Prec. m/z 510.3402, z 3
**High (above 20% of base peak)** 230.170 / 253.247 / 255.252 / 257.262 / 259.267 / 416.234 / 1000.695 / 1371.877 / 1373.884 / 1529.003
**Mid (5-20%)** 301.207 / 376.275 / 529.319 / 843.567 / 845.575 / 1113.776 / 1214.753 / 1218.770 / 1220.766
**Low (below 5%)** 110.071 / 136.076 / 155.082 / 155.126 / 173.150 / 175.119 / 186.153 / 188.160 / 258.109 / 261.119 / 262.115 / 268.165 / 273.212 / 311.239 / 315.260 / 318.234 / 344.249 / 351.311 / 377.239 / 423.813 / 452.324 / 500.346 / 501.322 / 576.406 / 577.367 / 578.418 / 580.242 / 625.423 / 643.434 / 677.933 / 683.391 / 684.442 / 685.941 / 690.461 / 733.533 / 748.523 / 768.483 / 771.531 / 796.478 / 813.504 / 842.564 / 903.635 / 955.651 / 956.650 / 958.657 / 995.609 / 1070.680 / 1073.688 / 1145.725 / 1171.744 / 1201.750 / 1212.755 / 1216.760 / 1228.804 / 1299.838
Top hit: [TMT6plex]-ADLPGLK[TMT6plex]K[TMT6plex]
ID confidence: about even
Other contenders: [TMT6plex]-ADIPGLK[TMT6plex]K[TMT6plex], about even
I/L variants: identical fragment masses.
Precursor neutral mass: 1527.999 Da
Matched peaks for the leading candidate:
whole tag: 230.17
int. LPG: 268.17
a1: 273.21
b1: 301.21
y1: 376.28
b2: 416.23
y3²⁺: 423.81
y4²⁺: 452.32
a3: 501.32
b3: 529.32
b7²⁺: 577.37
int. PGLK[TMT6plex]: 625.42
b5: 683.39
y2: 733.53
a6: 768.48
b6: 796.48
y4: 903.64
y5: 1000.70
y6: 1113.78
y7: 1228.80
precursor: 1529.00

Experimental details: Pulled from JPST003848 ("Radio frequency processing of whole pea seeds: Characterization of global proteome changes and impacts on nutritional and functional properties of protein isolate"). Taxonomy: Lathyrus oleraceus subsp. oleraceus. Recorded for this sample: material: seed protein isolate. Enzymatic digestion was performed using trypsin. Measured on Q Exactive.